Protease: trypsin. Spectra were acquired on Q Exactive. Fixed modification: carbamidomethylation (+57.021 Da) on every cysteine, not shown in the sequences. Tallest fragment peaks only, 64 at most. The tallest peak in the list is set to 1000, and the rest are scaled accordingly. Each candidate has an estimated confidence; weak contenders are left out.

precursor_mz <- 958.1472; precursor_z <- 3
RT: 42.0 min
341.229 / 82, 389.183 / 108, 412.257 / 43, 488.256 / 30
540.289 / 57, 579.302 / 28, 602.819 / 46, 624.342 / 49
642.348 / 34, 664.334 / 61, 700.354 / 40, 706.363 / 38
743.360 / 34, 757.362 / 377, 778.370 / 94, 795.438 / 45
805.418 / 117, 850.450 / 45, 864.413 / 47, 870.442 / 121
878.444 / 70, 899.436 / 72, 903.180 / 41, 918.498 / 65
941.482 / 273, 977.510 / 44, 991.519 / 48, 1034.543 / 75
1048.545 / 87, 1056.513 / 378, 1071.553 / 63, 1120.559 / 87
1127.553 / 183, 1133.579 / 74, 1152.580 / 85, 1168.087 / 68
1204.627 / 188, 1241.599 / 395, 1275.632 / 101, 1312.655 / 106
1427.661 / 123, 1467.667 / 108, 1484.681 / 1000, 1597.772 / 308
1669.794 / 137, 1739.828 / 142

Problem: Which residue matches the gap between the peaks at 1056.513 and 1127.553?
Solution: The spacing of 71.040 matches alanine (A), whose residue mass is 71.037.

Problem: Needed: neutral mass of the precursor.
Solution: 2871.420 Da; that is (m/z − 1.00728) times 3.

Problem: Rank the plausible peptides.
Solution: VQLAETYLSQAALGDANADAIGRGTFYG (99%)

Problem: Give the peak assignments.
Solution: b4 at 412.257 | b6-H2O at 624.342 | b6 at 642.348 | y6 at 700.354 | y7 at 757.362 | b7 at 805.418 | y8 at 870.442 | b8 at 918.498 | y9 at 941.482 | y10 at 1056.513 | y11 at 1127.553 | b10 at 1133.579 | b11 at 1204.627 | y12 at 1241.599 | y14 at 1427.661 | y15-NH3 at 1467.667 | y15 at 1484.681 | y16 at 1597.772 | y18 at 1739.828

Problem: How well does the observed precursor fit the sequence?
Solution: +5.5 ppm, based on a calculated m/z of 958.1419.

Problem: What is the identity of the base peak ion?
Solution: The signal at m/z 1484.681 corresponds to y15, namely the last 15 residues (GDANADAIGRGTFYG), charge 1+.

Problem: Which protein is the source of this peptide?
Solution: Ribulose bisphosphate carboxylase/oxygenase activase, chloroplastic (RCA, P10896), residues 410 to 437; the same sequence is also encoded elsewhere (other genes: 1).